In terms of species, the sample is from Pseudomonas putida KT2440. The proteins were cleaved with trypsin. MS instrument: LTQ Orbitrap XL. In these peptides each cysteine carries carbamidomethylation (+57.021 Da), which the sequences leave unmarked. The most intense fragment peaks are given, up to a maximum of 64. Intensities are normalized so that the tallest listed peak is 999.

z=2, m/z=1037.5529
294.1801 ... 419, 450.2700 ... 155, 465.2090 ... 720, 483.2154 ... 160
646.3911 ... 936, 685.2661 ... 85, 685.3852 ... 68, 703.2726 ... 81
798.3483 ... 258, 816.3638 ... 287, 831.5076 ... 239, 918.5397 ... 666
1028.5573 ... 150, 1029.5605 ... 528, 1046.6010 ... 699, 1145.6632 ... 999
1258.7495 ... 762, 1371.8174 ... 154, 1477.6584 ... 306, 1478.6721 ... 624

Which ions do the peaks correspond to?
294.18: y2 | 450.27: y4 | 646.39: y6 | 685.27: b6-H2O | 703.27: b6 | 798.35: b7-H2O | 816.36: b7 | 831.51: y8 | 918.54: y9 | 1028.56: p-H2O^2 | 1029.56: y10-NH3 | 1046.60: y10 | 1145.66: y11 | 1258.75: y12 | 1371.82: y13

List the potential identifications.
LEDDETLLVQSGKPVGVFK
Reliability: 99%

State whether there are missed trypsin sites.
There are none.

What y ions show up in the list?
y2, y4, y6, y8, y9, y10, y11, y12 and y13.

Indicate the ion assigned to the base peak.
m/z 1145.6632 corresponds to y11, i.e. the last 11 residues (VQSGKPVGVFK), charge 1+.

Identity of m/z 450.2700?
The peak at m/z 450.2700 is the ion y4, which here means the last 4 residues (GVFK), charge 1+.